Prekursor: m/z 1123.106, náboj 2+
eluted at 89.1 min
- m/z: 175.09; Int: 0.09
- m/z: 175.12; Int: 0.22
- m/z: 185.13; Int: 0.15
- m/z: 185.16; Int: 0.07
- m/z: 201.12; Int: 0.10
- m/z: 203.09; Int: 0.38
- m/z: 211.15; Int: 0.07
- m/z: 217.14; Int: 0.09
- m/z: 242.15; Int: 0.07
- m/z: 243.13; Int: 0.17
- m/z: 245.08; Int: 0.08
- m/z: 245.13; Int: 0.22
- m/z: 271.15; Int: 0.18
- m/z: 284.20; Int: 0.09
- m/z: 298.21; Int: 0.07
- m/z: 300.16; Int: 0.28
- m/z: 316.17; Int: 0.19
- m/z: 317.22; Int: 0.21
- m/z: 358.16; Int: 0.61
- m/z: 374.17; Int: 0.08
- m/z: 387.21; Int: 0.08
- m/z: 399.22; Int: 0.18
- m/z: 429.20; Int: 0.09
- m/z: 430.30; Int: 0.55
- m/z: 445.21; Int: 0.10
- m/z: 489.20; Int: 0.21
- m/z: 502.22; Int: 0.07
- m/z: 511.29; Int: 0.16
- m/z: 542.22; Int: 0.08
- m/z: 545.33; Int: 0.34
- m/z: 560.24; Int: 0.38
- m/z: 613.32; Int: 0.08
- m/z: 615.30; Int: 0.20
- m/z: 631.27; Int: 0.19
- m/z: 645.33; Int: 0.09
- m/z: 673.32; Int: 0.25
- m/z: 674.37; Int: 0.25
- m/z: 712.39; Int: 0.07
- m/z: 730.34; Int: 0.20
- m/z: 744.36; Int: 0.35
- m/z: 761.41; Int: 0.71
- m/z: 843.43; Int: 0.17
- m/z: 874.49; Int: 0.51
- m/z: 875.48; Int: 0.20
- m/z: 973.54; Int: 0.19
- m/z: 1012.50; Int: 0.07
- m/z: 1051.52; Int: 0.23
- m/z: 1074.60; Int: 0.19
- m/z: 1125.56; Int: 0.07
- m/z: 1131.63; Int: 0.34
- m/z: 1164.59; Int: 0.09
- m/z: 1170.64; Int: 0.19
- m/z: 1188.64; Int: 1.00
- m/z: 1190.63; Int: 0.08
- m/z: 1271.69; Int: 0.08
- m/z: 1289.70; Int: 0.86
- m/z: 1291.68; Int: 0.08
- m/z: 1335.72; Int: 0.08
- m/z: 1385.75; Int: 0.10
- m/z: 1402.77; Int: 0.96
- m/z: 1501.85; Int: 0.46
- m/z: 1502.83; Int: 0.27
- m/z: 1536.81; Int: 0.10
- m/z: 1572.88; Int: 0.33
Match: AMLEDIAVLTGGTVISEDLGIK
Reliability: confident
Modifications: none
Chemical formula: C98H169N23O34S
Share of listed intensity explained: 79%
Precursor neutral mass: 2244.197 Da
Interpreted peaks: 1188.64 [y_12] | 1402.77 [y_14] | 1289.70 [y_13] | 761.41 [y_7] | 358.16 [int LED] | 430.30 [y_4] | 874.49 [y_8] | 1501.85 [y_15] | 560.24 [b_5] | 203.09 [b_2] | 744.36 [b_7] | 1131.63 [y_11] | 545.33 [y_5] | 1572.88 [y_16] | 300.16 [int DIA] | 674.37 [y_6] | 673.32 [b_6] | 245.13 [int ML] | 317.22 [y_3] | 489.20 [int MLED] | 1170.64 [y_12-H2O] | 316.17 [b_3] | 973.54 [y_9] | 1074.60 [y_10] | 399.22 [int DIAV] | 243.13 [int LE] | 843.43 [b_8] | 185.13 [int IA] | 1385.75 [y_14-NH3] | 201.12 [int TV] | 445.21 [b_4] | 645.33 [a_6] | 429.20 [int EDIA] | 284.20 [int IAV] | 175.09 [a_2] | 217.14 [int ML-CO] | 374.17 [int MLE] | 1271.69 [y_13-H2O] | 245.08 [int ED] | 542.22 [b_5-H2O]

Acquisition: Sample origin: Hyphomicrobium sp. MC8b. Enzyme used for proteolysis: trypsin. Spectra from Q Exactive HF.